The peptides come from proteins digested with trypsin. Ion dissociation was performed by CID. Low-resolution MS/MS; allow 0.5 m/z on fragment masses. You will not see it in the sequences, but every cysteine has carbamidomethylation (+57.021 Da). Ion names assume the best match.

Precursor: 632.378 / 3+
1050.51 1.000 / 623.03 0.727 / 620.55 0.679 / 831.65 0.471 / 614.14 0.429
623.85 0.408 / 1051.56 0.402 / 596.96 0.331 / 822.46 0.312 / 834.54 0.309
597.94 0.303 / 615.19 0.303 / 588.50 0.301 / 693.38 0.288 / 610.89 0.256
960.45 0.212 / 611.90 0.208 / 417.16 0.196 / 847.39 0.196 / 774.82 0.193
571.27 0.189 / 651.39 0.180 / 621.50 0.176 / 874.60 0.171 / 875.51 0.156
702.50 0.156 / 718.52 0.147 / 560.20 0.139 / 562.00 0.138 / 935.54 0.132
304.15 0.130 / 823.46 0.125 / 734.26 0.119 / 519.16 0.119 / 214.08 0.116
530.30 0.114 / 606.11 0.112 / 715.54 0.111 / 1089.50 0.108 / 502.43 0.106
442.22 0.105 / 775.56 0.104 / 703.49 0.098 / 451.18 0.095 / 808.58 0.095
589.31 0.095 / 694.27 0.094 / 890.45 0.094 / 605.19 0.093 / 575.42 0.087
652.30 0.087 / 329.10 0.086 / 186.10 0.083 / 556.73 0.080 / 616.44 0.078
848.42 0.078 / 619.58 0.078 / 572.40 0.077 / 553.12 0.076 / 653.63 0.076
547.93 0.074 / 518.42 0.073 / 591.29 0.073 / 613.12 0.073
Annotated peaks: 186.10 = b2, 442.22 = y4-H2O, 502.43 = b11-H2O 2+, 562.00 = b12 2+, 571.27 = y5-H2O, 588.50 = b13-H2O 2+, 623.03 = y12 2+, 651.39 = b7, 652.30 = b7 13C, 702.50 = y6, 718.52 = b15 2+, 774.82 = b16 2+, 822.46 = b17-H2O 2+, 831.65 = b17 2+, 874.60 = y8
Peptide: KGAIPALPTTATALELISK (confidence 99%)
Mods: none | Molecular formula: C86H151N21O26 | Theoretical neutral mass: 1894.1139 Da | Matched intensity: 27% | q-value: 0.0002 | Residues the ladder does not order: K1-G2, A3-L7, P8-A11, L14-E15, S18-K19